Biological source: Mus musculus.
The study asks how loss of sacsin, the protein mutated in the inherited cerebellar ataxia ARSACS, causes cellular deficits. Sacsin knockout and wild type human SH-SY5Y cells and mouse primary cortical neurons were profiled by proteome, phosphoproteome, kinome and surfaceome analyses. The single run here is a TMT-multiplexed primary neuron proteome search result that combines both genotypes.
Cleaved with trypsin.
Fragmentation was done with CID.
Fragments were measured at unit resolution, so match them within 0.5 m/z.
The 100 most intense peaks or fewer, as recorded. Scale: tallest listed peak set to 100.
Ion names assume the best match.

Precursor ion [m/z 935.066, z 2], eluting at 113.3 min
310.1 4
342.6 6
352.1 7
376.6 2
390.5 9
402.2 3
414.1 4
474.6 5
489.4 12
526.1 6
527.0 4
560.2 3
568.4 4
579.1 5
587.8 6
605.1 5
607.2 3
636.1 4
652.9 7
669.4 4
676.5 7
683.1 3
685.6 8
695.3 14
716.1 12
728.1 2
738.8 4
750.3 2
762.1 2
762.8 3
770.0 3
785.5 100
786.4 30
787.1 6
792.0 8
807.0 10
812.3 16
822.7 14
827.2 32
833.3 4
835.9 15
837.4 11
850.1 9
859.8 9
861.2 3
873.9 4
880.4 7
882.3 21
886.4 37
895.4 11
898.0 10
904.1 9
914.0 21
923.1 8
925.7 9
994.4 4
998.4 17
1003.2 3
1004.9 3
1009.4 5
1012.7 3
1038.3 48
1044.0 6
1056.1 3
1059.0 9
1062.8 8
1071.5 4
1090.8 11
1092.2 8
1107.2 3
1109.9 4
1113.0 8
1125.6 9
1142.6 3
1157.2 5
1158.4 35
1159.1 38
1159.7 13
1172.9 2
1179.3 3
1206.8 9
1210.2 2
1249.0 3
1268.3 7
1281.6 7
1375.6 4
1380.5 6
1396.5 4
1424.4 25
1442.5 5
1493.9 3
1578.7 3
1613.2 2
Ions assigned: y2 +LK(+229.16) = 489.4 | b2 +(+229.16)-AT = 402.2 | b7 = 895.4 | b12 = 1493.9 | a4 = 560.2
Best match: (+229.16)-ATGEPLPVISWLK(+229.16) [90%]
PTMs: a TMT 6/10/11-plex tag on the N-terminus and a TMT 6/10/11-plex tag on K13 | Chemical formula: C83[13C]8H147N17[15N]2O22 | Monoisotopic mass: 1868.1177 Da | Explained intensity: 3% | Backbone bonds with an ion: 4 of 12 | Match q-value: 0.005